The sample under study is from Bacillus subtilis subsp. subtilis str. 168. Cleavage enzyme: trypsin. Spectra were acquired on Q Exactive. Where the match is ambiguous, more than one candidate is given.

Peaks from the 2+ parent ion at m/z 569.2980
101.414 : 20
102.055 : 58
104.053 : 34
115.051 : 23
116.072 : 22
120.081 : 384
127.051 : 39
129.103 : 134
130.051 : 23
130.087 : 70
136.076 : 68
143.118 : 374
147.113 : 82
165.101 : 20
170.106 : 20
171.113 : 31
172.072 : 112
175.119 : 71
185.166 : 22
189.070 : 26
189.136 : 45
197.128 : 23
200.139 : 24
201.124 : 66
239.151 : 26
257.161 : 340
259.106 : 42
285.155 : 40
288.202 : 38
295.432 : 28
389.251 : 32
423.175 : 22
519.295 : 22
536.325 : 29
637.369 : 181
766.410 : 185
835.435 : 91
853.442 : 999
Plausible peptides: {"GGGISETFTVR(me)": 0.85}
Mods: methylation on R11
Molecular formula: C49H80N14O17
Calculated monoisotopic mass: 1136.5826 Da
Mass error: -1.0 ppm
Share of listed intensity explained: 79%
Bond coverage: 9 of 10
Protein: Large ribosomal subunit protein bL19 (rplS, O31742)
Position in protein: 52-62
Neutral mass: 1136.581 Da
Stretches of unproven order: none
Peaks accounted for: {"853.442": "y7", "120.081": "F immonium", "143.118": "int. GI-CO", "257.161": "a4", "766.410": "y6", "637.369": "y5", "172.072": "b3", "835.435": "y7-H2O", "201.124": "int. IS", "102.055": "E immonium", "189.136": "y1", "285.155": "b4", "288.202": "y2", "389.251": "y3", "171.113": "int. GI", "536.325": "y4", "115.051": "b2", "519.295": "y4-NH3"}